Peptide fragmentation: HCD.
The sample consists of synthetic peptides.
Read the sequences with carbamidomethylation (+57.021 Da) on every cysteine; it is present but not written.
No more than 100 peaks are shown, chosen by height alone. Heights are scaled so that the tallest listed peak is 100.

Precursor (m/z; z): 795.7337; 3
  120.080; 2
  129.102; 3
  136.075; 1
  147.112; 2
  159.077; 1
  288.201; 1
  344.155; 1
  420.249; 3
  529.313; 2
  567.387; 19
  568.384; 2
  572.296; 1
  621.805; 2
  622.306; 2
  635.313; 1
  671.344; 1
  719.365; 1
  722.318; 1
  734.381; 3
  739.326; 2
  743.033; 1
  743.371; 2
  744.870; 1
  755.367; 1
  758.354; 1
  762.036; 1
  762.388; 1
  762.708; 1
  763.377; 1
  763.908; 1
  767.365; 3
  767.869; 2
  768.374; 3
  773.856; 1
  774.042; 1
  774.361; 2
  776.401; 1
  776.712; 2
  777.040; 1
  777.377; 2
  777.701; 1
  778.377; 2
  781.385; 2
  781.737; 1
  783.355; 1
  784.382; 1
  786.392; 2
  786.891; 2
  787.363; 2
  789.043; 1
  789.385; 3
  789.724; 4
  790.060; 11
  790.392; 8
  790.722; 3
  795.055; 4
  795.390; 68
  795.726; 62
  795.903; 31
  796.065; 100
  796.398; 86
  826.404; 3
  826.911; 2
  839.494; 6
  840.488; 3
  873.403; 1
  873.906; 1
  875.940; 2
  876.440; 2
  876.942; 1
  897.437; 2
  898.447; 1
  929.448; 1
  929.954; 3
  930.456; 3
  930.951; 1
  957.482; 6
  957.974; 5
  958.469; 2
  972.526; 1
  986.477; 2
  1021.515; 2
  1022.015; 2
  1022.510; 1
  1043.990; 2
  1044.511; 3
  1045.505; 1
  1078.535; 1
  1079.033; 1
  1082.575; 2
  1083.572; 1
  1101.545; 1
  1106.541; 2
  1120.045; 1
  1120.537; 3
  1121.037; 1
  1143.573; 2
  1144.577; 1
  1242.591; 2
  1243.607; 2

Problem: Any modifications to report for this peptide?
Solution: No, none to report.

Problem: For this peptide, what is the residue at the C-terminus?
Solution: K (lysine).

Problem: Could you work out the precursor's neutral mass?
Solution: The calculation (m/z − 1.00728) × 3 returns 2384.179 Da.

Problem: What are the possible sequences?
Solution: TGANKYVYFVCNEPGRPWVK (secure)

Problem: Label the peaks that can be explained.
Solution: 120.080 imm F, 129.102 y1-H2O, 136.075 imm Y, 147.112 y1, 159.077 b2, 344.155 b4, 420.249 y7^2+, 529.313 y4, 572.296 b10^2+, 621.805 y10^2+, 622.306 y10^2+ M+1, 635.313 b6, 671.344 y11^2+, 719.365 y17^3+, 734.381 b7, 744.870 y12^2+, 773.856 b13^2+, 774.361 b13^2+ M+1, 789.724 precursor-H2O^3+, 790.060 precursor-NH3^3+, 790.392 precursor-NH3^3+ M+1, 790.722 precursor-NH3^3+ M+2, 795.726 precursor^3+, 796.065 precursor^3+ M+1, 796.398 precursor^3+ M+2, 826.404 y13^2+, 826.911 y13^2+ M+1, 839.494 y7, 875.940 y14^2+, 876.440 y14^2+ M+1, 876.942 y14^2+ M+2, 897.437 b8, 898.447 b8 M+1, 957.482 y15^2+, 1021.515 y16^2+, 1022.015 y16^2+ M+1, 1022.510 y16^2+ M+2, 1044.511 b9, 1045.505 b9 M+1, 1078.535 y17^2+, 1079.033 y17^2+ M+1, 1082.575 y9, 1083.572 y9 M+1, 1120.045 b19^2+, 1120.537 b19^2+ M+1, 1121.037 b19^2+ M+2, 1143.573 b10, 1144.577 b10 M+1, 1242.591 y10